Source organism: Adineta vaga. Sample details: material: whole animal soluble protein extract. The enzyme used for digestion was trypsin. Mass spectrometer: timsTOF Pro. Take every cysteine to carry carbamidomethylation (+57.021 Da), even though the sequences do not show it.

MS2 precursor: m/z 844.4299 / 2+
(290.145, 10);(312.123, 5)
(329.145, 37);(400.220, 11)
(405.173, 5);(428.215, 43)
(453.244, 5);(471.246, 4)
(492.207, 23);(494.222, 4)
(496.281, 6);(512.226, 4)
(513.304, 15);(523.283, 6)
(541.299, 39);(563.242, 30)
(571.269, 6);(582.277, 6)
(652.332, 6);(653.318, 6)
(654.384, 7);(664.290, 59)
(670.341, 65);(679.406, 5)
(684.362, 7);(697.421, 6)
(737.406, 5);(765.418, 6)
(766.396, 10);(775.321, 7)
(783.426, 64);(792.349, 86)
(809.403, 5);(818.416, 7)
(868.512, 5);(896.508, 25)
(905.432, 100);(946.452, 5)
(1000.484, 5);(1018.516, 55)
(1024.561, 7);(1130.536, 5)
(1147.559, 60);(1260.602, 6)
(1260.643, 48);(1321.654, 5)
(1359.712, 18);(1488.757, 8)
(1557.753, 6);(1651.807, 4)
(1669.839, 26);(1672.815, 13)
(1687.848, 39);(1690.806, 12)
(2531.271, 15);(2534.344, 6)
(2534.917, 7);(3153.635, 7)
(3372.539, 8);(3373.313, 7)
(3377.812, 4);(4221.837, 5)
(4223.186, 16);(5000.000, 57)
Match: AQEVLEILQTASDDR
Probability: 99%
Other contenders: none in contention
Chemical formula: C70H118N20O28
Calculated monoisotopic mass: 1686.8424 Da
Precursor mass error: +1.7 ppm
Share of listed intensity explained: 76%
Backbone bonds with an ion: 12 of 14
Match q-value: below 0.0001
Explained peaks:
y2+ 290.145
y3+ 405.173
y4+ 492.207
y5+ 563.242
y6+ 664.290
y7+ 792.349
y8+ 905.432
y9+ 1018.516
y10+ 1147.559
y11+ 1260.643
y12+ 1359.712
y13+ 1488.757
b3+ 329.145
b4+ 428.215
b5+ 541.299
b6+ 670.341
b7+ 783.426
b8+ 896.508
b9+ 1024.561
y7-NH3+ 775.321
y10-NH3+ 1130.536
b3-NH3+ 312.123
b5-H2O+ 523.283
b6-H2O+ 652.332
b6-NH3+ 653.318
b7-H2O+ 765.418
b7-NH3+ 766.396
a4+ 400.220
a5+ 513.304
a8+ 868.512
precursor+ 1687.848
EVLE internal 471.246